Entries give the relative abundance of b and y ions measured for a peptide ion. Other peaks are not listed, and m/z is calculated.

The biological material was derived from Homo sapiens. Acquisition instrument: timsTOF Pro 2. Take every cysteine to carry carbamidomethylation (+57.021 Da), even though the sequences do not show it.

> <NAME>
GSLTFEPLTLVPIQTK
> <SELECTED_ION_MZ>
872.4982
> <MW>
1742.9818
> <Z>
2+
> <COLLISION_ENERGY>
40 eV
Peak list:
635.304 : 100 = b6
845.440 : 82 = b8
1109.693 : 79 = y10
586.356 : 69 = y5
685.424 : 60 = y6
1158.641 : 60 = b11
1238.735 : 39 = y11
359.193 : 30 = b4

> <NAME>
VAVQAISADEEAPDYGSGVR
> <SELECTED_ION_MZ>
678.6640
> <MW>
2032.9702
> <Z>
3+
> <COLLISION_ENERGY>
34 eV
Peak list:
425.706 : 100 = y8^2+
582.361 : 90 = b6
461.225 : 71 = y9^2+
590.267 : 68 = y11^2+
475.262 : 61 = y5
726.815 : 61 = y14^2+
850.405 : 54 = y8
1179.528 : 49 = y11
669.393 : 49 = b7
398.240 : 48 = b4
469.277 : 43 = b5
331.209 : 43 = y3
921.442 : 40 = y9
855.457 : 39 = b9
984.500 : 39 = b10
1113.542 : 39 = b11
753.353 : 38 = y7
638.326 : 28 = y6
1050.485 : 27 = y10

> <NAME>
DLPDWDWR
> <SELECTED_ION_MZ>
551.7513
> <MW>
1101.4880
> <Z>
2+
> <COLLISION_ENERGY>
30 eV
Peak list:
476.225 : 100 = y3
874.384 : 98 = y6
777.331 : 93 = y5
662.305 : 46 = y4
361.198 : 44 = y2

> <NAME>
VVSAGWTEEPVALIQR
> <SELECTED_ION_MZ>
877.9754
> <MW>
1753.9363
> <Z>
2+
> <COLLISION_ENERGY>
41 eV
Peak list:
600.314 : 100 = b6
701.362 : 59 = b7
959.447 : 47 = b9
1341.716 : 44 = y11
414.235 : 43 = b5
529.346 : 42 = y4
925.547 : 41 = y8
1155.637 : 38 = y10
796.504 : 35 = y7
830.404 : 31 = b8
1054.589 : 31 = y9
600.383 : 27 = y5
699.451 : 19 = y6
1398.738 : 19 = y12

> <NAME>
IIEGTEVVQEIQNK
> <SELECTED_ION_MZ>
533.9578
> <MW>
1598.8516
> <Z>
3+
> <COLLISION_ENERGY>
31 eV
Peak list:
380.203 : 100 = y6^2+
389.214 : 95 = y3
631.341 : 93 = y5
502.298 : 51 = y4
643.330 : 48 = b6
514.287 : 46 = b5
759.400 : 46 = y6
261.156 : 39 = y2
858.468 : 35 = y7
742.398 : 32 = b7
841.467 : 20 = b8
1086.579 : 11 = y9

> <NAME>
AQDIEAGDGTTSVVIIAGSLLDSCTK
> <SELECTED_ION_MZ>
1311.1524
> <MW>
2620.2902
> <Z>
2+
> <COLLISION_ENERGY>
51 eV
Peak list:
557.257 : 100 = b5
980.472 : 91 = y9
610.250 : 73 = y5
836.418 : 46 = y7
628.294 : 43 = b6
1164.593 : 41 = y11
1051.509 : 37 = y10
857.364 : 23 = b9

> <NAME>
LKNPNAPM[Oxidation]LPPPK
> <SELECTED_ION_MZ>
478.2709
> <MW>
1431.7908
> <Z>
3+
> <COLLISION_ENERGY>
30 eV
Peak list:
438.271 : 100 = y4
341.218 : 90 = y3
735.415 : 71 = b7
567.325 : 67 = b5
244.166 : 59 = y2
398.225 : 54 = y7^2+
498.271 : 50 = b9^2+
660.361 : 48 = y12^2+
356.229 : 45 = b3
795.443 : 44 = y7
242.186 : 43 = b2
596.313 : 40 = y11^2+
539.292 : 38 = y10^2+
551.355 : 33 = y5
638.362 : 33 = b6
698.391 : 31 = y6
866.480 : 31 = y8
882.450 : 30 = b8
453.282 : 28 = b4

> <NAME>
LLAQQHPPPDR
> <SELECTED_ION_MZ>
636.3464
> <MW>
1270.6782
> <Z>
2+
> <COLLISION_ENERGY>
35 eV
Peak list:
581.304 : 100 = y5
484.251 : 54 = y4
691.389 : 42 = b6
788.441 : 35 = b7
846.422 : 33 = y7
1045.517 : 31 = y9
718.363 : 13 = y6

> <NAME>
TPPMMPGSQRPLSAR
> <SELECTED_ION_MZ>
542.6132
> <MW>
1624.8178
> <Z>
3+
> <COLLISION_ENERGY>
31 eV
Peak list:
714.366 : 100 = y13^2+
534.799 : 94 = y10^2+
665.840 : 72 = y12^2+
600.319 : 41 = y11^2+
542.257 : 39 = b10^2+
333.188 : 31 = y3
558.241 : 29 = b5
690.842 : 29 = b13^2+
457.762 : 26 = y8^2+
647.326 : 26 = b12^2+
543.325 : 26 = y5
1068.591 : 26 = y10
927.406 : 20 = b9
486.273 : 13 = y9^2+

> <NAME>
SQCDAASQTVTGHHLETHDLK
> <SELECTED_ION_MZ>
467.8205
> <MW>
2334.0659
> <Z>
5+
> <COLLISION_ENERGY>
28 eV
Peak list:
565.291 : 100 = y9^2+
633.230 : 83 = b6
644.326 : 78 = y11^2+
496.762 : 68 = y8^2+
742.373 : 67 = y6
613.330 : 64 = y5
855.457 : 63 = y7
744.384 : 58 = y13^2+
491.155 : 53 = b4
562.193 : 52 = b5
512.283 : 43 = y4
992.516 : 30 = y8

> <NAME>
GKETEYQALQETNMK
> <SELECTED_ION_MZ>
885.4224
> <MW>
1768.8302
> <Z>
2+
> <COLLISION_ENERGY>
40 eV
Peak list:
1020.500 : 100 = b9
392.196 : 97 = y3
315.166 : 95 = b3
708.320 : 93 = b6
622.286 : 89 = y5
863.429 : 73 = y7
493.244 : 68 = y4
545.257 : 68 = b5
750.345 : 67 = y6
907.416 : 57 = b8
934.466 : 57 = y8
1225.588 : 51 = y10
1455.678 : 28 = y12